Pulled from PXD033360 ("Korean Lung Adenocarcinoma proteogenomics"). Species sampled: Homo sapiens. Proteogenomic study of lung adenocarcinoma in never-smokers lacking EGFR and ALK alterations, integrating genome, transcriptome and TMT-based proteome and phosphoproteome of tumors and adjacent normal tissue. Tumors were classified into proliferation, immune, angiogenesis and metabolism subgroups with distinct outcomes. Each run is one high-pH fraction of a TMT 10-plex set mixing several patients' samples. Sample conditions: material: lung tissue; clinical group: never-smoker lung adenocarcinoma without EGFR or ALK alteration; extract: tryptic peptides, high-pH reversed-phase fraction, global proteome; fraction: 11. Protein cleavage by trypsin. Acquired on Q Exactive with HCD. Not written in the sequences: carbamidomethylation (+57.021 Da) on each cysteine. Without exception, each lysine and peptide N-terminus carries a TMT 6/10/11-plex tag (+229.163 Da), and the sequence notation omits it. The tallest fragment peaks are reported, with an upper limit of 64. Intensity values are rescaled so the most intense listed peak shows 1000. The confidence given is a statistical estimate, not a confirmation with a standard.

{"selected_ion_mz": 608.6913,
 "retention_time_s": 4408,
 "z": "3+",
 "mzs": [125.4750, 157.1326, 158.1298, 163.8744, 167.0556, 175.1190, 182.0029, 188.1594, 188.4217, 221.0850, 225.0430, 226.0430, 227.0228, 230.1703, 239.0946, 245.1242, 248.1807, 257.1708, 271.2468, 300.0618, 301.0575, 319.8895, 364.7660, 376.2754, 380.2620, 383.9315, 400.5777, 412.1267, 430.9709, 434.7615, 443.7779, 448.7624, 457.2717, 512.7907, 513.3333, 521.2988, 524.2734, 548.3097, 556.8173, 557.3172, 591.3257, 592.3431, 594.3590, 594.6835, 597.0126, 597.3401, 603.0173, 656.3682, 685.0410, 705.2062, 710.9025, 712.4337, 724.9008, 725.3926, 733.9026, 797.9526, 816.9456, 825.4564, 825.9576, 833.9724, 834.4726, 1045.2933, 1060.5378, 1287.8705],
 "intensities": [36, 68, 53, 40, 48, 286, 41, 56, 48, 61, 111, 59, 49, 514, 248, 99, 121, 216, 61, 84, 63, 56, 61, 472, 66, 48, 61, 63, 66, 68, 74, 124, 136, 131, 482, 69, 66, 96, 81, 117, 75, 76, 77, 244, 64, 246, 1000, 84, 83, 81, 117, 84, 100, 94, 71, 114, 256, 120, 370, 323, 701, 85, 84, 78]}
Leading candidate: RRLEEQAAQHK (98%)
Calculated mass: 1823.0532 Da
Mass error: -0.6 ppm
Intensity explained: 41%
Cleavages seen: 6 of 10
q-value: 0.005
From protein: Plectin (PLEC, Q15149)
Neutral mass: 1823.052 Da
Peak assignments:
| m/z | ion |
|---|---|
| 230.17 | intact tag |
| 257.17 | y2^2+ |
| 376.28 | y1 |
| 448.76 | b5-NH3^2+ |
| 457.27 | b5^2+ |
| 512.79 | b6-NH3^2+ |
| 513.33 | y2 |
| 521.30 | b6^2+ |
| 548.31 | b7-NH3^2+ |
| 556.82 | b7^2+ |
| 592.34 | b8^2+ |
| 603.02 | precursor-NH3^3+ |
| 656.37 | b9^2+ |
| 710.90 | y10-H2O^2+ |
| 712.43 | y4 |
| 724.90 | b10^2+ |